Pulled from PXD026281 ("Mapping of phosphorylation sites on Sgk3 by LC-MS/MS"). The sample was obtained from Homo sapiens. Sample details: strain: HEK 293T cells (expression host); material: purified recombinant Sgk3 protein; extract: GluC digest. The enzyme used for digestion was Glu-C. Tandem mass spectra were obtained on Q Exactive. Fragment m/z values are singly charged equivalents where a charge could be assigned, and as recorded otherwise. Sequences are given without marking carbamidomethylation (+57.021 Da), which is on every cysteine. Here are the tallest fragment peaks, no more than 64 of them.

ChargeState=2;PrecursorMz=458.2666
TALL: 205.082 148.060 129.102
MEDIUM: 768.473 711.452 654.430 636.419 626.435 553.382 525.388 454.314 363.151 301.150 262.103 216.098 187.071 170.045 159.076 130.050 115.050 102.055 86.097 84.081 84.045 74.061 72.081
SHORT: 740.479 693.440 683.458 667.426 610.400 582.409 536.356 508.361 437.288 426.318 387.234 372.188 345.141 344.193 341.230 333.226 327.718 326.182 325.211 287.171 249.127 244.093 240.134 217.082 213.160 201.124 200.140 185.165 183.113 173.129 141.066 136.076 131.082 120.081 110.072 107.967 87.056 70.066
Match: RLALVTGGE [99%]
PTMs: none | Calculated monoisotopic mass: 914.5185 Da | Precursor mass error: +0.1 ppm | Explained intensity: 80% | Protein's organism: Homo sapiens | Observed mass: 914.519 Da | Order not shown by the fragments: R1-A3
Explained peaks: 148.060: y1; 205.082: y2; 553.382: b5; 454.314: b4; 525.388: a5; 72.081: imm V; 102.055: imm E; 130.050: y1-H2O; 636.419: b6-H2O; 187.071: y2-H2O; 86.097: imm L/I; 262.103: y3; 654.430: b6; 711.452: b7; 159.076: int(TG); 768.473: b8; 74.061: imm T; 115.050: int(GG); 216.098: int(TGG); 84.045: imm E-H2O; 626.435: a6; 363.151: y4; 740.479: a8; 426.318: a4; 693.440: b7-H2O; 683.458: a7; 131.082: int(TG-CO); 244.093: y3-H2O; 87.056: int(GG-CO); 341.230: b3; 141.066: int(TG-H2O); 345.141: y4-H2O; 201.124: int(VT); 185.165: int(LV-CO); 437.288: b4-NH3; 327.718: b6 2+; 173.129: int(VT-CO); 183.113: int(VT-H2O); 536.356: b5-NH3; 213.160: int(LV)